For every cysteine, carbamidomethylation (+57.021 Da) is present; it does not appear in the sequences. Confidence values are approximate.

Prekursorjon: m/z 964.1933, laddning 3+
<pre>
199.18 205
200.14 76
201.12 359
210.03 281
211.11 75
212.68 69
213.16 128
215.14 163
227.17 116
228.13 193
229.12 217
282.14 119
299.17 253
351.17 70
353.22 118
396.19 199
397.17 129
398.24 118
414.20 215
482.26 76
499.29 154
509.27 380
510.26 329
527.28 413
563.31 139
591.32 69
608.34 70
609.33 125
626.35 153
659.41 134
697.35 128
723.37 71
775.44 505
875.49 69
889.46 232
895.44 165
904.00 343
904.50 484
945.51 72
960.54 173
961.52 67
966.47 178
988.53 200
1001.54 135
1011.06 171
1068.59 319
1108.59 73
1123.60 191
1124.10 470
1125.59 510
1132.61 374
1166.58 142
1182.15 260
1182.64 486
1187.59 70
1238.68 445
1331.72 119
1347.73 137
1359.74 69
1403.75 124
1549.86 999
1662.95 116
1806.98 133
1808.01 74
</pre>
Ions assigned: [(1549.86, "y(14)+"), (1125.59, "y(10)+"), (775.44, "y(14)++"), (1182.64, "y(22)++ iso1"), (904.50, "y(17)++ iso1"), (1124.10, "y(21)-NH3++"), (1238.68, "y(11)+"), (527.28, "b(5)+"), (509.27, "b(5)-H2O+"), (1132.61, "y(21)++"), (201.12, "a(2)+"), (904.00, "y(17)++"), (510.26, "b(5)-NH3+"), (1068.59, "y(20)++"), (1182.15, "y(22)++"), (299.17, "int. ANL"), (889.46, "y(8)+"), (229.12, "b(2)+"), (414.20, "b(4)+"), (199.18, "int. IL-CO"), (988.53, "y(9)+"), (396.19, "b(4)-H2O+"), (228.13, "int. NL"), (1123.60, "y(21)-H2O++"), (960.54, "y(18)++"), (1011.06, "y(19)++"), (215.14, "int. TL"), (499.29, "a(5)+"), (626.35, "b(6)+"), (659.41, "y(6)+"), (1806.98, "y(17)+"), (397.17, "b(4)-NH3+"), (213.16, "int. LV"), (609.33, "b(6)-NH3+"), (282.14, "b(3)-H2O+"), (398.24, "int. VANL"), (1662.95, "y(15)+"), (227.17, "int. IL"), (200.14, "int. NL-CO"), (211.11, "b(2)-H2O+"), (608.34, "b(6)-H2O+"), (875.49, "y(16)++")]
Proposed peptide: EVANLVQDTLGSLPTILHVDDSLQAIK as its M+1 isotope (confidence 90%)
PTMs: none | Formula: C127H213N33O43 | Matched intensity: 82% | Backbone bonds with an ion: 16 of 26 | Observed mass: 2889.558 Da (M+1 peak) | Residues whose order the peaks leave open: E1-V2, A3-N4, P14-I16, S22-K27

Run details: The analysed material came from Homo sapiens. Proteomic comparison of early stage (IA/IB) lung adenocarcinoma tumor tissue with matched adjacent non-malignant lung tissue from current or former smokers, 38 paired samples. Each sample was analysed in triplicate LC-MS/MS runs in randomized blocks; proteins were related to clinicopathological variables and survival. Experimental condition: material: lung tissue; clinical group: adjacent non-malignant lung tissue; method: nanoLC-MS/MS, Q Exactive Plus, data-dependent, label-free. Digestion enzyme: trypsin. MS/MS fragmentation: HCD.